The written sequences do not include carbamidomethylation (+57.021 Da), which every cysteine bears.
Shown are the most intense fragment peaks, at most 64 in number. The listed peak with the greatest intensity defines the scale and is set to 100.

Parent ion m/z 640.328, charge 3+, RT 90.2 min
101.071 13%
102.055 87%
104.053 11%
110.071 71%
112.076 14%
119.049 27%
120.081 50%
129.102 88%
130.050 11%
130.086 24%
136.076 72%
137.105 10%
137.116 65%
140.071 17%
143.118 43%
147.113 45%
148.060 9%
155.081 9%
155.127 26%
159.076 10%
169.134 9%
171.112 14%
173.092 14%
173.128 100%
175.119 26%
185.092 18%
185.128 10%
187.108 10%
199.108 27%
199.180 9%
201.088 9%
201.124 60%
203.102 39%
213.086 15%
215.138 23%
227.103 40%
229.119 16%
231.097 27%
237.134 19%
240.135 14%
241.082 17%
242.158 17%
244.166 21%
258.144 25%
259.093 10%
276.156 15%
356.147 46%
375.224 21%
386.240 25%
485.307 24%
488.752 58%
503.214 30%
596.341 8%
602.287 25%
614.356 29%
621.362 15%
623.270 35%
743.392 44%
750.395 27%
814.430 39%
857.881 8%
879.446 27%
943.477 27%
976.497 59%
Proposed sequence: [+42.0106]-SKKVEEAEPEEFVVEK, probability 99%
Elemental formula: C85H135N19O31
Cleavages seen: 13 of 15
Protein's organism: Homo sapiens
Neutral mass: 1917.962 Da
Fragment matches: 102.055 (a1), 120.081 (F immonium), 129.102 (y1-H2O), 130.050 (b1), 130.086 (y1-NH3), 147.113 (y1), 240.135 (b2-H2O), 258.144 (b2), 276.156 (y2), 356.147 (int EPE), 375.224 (y3), 386.240 (b3), 485.307 (b4), 488.752 (y8(2+)), 503.214 (int PEEF), 596.341 (b5-H2O), 614.356 (b5), 621.362 (y5), 743.392 (b6), 814.430 (b7), 879.446 (y7), 943.477 (b8), 976.497 (y8)

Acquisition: This one is from Homo sapiens. Sample details: material: breast tumour tissue (FFPE) spiked with super-SILAC mix. Enzymatic digestion was performed using trypsin. Spectra were acquired by HCD fragmentation.